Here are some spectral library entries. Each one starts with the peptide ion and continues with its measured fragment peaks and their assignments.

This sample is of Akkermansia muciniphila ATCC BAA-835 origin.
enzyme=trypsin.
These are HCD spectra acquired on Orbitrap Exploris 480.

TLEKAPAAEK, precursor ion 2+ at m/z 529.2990
101.0720;2
102.0551;5 [imm. E]
129.1021;19 [y1-H2O]
130.0861;5 [y1-NH3]
143.1177;97
143.1386;1
147.1126;12 [y1]
169.0974;3
169.1337;2
171.0939;2
171.1127;53
175.1195;2
185.1283;2
187.1440;34 [a2]
197.1280;7 [b2-H2O]
201.1229;2
215.1389;13 [b2]
217.0819;3
218.1498;3
227.0667;3
229.1184;4
234.1453;4
240.1336;10 [int. APA]
245.0763;5
258.1453;6 [y5^2]
276.1555;2 [y2]
287.6549;2
296.1974;5
298.1397;7
300.1555;7
311.1713;4 [int. APAA]
313.1863;2
322.1917;19
328.2328;1
329.1808;3 [y3-H2O]
333.2119;8
344.1443;4
344.1879;2
346.2443;9
347.1920;2 [y3]
357.7107;2 [y7^2]
369.1765;4 [int. PAAE]
379.7064;4
383.2303;2
385.1754;1
393.6960;1
395.1559;2
413.1658;4
413.2279;9 [y8-H2O^2]
415.1828;8
422.2303;5 [y8^2]
426.2335;8 [int. EKAP]
428.6946;1
432.2807;2
435.2215;19
439.2605;1
440.2134;2
444.2287;8
475.2869;6
478.7743;7 [y9^2]
493.7603;11
497.2722;7 [y5-H2O]
507.2860;2
511.3268;2
511.7552;2
515.2831;22 [y5]
520.2876;5 [precursor-H2O^2]
520.7776;1
524.2010;1
525.3037;2 [b5-H2O]
542.2098;3
543.3122;5 [b5]
546.3240;5
550.3033;1
568.3123;4 [y6-H2O]
583.2677;1
586.3180;17 [y6]
612.2964;2
625.3671;3
643.3770;100
697.3568;4
711.4083;2 [b7]
712.3124;1
713.3196;3
714.4156;14 [y7]
723.3318;3
740.3994;2
741.3433;7
758.4036;35
782.4431;3 [b8]
825.4440;4 [y8-H2O]
843.4586;27 [y8]
869.4330;14
870.2447;1
887.4470;81
911.4586;5
912.4782;2
929.4888;2
956.5429;2 [y9]
986.5304;1
Match confidence: 0.99

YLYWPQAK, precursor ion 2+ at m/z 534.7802
104.0528;100
104.1625;2
116.0529;3
120.0811;6
127.0861;15
129.1023;20 [y1-H2O]
130.0863;16 [y1-NH3]
132.2265;2
136.0756;26 [imm. Y]
144.0479;3
147.1126;32 [y1]
153.1018;10
155.0816;15
161.0745;12
169.1345;3
189.0691;18
201.1054;22
217.1374;3
218.1511;2 [y2]
226.1185;4
229.1005;16
233.0966;2
238.5567;2
242.1845;3
245.1316;2
249.1595;19 [a2]
258.1262;3
260.1969;14
261.0899;9
263.0858;2
277.1547;8 [b2]
286.1213;19
297.1555;3 [int. PQA]
324.4416;2
341.1647;7
346.2098;2 [y3]
350.1505;3
360.1419;6
389.1668;3
391.2375;18
392.1309;19
401.2310;2
416.7094;2
417.1647;3
440.1332;4
440.2104;81 [b3]
443.1836;3
443.2607;30 [y4]
460.2036;2
468.7209;6
469.2222;7
470.2075;3
485.2478;2
489.1830;17
491.1800;2
502.2712;3
505.2150;3
510.2416;4
510.7366;2
520.2781;20
523.1722;5
528.1922;3
544.2264;7
546.2113;5
584.2227;3
601.2471;8
620.2230;16
622.2197;3
629.3375;8 [y5]
651.3198;62
653.3152;8
659.2706;3
663.3347;2
671.8281;3
677.2469;9
680.8890;4
733.2994;4
746.4197;2
762.3299;3
782.3605;61
783.1971;2
790.3322;5
792.4008;11 [y6]
879.4164;25
905.4839;4 [y7]
936.4343;59
946.4103;3
1094.8135;2
Match confidence: 0.99

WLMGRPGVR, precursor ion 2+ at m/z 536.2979
101.0709;8
102.0551;7
104.0530;5 [imm. M]
110.0711;16
112.0869;7 [imm. R-NH3]
120.0808;13
129.1022;100
130.0651;21
132.0803;6
136.0756;12
147.1124;11
158.0928;6 [y1-NH3]
159.0917;53 [imm. W]
169.0968;5
170.0603;6
171.1494;5
175.1189;61 [y1]
183.1490;6
186.1235;20
199.1075;7
200.1423;9
217.0823;23
226.1196;6
227.1539;5
242.1871;5
245.0769;38
255.1487;16
272.1758;49 [a2]
283.1444;6
293.6504;7
299.0606;13
300.1702;17 [b2]
303.1778;50
344.6568;6
372.2053;7
384.2302;10
384.5651;10
386.7156;8 [y7^2]
411.2379;6 [y4-NH3]
415.0347;7
416.5811;16
416.9150;36
417.2493;12
428.2608;33 [y4]
443.2589;12 [y8^2]
443.7342;43
499.1776;6
508.2725;8
518.2714;13
519.2708;42
527.2976;14
527.7889;40 [precursor-NH3^2]
530.2246;9
538.3429;5
551.2719;6
570.8094;5
575.3432;10
575.8414;29
576.3427;38
576.8334;25
577.8248;6
586.2962;9
614.3262;14
616.3342;7 [a5]
621.3027;7
623.8672;7
624.3643;49
624.8706;53
644.3328;15 [b5]
651.2773;8
664.8495;80
699.2727;10
702.2675;8
710.3933;27
711.3979;36
714.3798;7
716.2975;13
719.3539;13
730.4007;7
738.3790;8
740.3590;10
743.4012;19
746.8997;11
755.3989;69 [y7-NH3]
768.3586;6
772.4235;15 [y7]
776.8724;22
789.4019;6
826.4055;18
831.3128;8
839.4792;7
841.4580;8
868.4801;32 [y8-NH3]
885.4604;12
886.4645;63
897.4753;23 [b8]
901.4794;6
915.4918;7
925.4777;8
1026.5195;20
Match confidence: 0.98

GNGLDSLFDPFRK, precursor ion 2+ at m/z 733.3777
101.0709;5
102.0548;5
104.0527;9
110.0712;14
120.0807;28 [imm. F]
129.1021;27 [y1-H2O]
130.0859;4 [y1-NH3]
136.0756;13
143.1176;7 [int. GL-CO]
147.1127;6 [y1]
159.0917;6
171.1126;5 [int. GL]
172.0711;11 [b2]
175.1184;9
183.1486;5
185.0922;6
201.1227;5 [int. SL]
211.1440;4
217.1364;6
229.0929;23 [b3]
231.1123;5
240.1344;5
242.1129;4
249.1229;11
286.1396;6 [int. GLD]
288.2005;11
296.1723;9
297.1557;18
314.1815;7
362.2043;4
394.1711;6
412.1819;5
419.2411;10
433.2173;10
439.1926;5 [b5-H2O]
440.1774;5 [b5-NH3]
457.2032;4 [b5]
475.2897;5
509.2015;5
527.2075;4 [b6-NH3]
547.3354;100 [y4]
561.3175;16
588.3128;4
612.3011;4
619.3282;7 [y10^2]
622.2859;5
632.3588;8
635.3598;19
639.3099;4 [b7-H2O]
640.2906;5 [b7-NH3]
643.3596;5
644.3521;8 [y5-H2O]
647.8444;10 [y11^2]
661.3788;45
662.3625;22 [y5]
663.3500;5
674.3161;5
681.3387;4
687.3533;5
689.3487;6
702.3932;4
705.3664;6
715.3552;9
715.8630;10
716.3366;60
724.3786;12
724.8623;10 [precursor-NH3^2]
760.4156;5
773.4242;5
809.4290;43 [y6]
816.4391;8
817.4378;15
821.7635;4
822.1005;5
822.4062;4
851.4396;5
881.4553;4
919.4263;6
922.5140;19 [y7]
928.9694;6
929.4871;6
930.5137;6
935.4922;5
947.1210;4
947.4458;4
979.5120;6
992.4684;8
996.4742;4
1009.5453;33 [y8]
1059.5234;5
1060.5314;11
1066.5044;4
1091.5693;8
1094.5818;4
1106.5565;4 [y9-H2O]
1107.5493;6 [y9-NH3]
1124.5741;47 [y9]
1237.6599;4 [y10]
1280.6174;6
1294.6757;7 [y11]
Match confidence: 0.99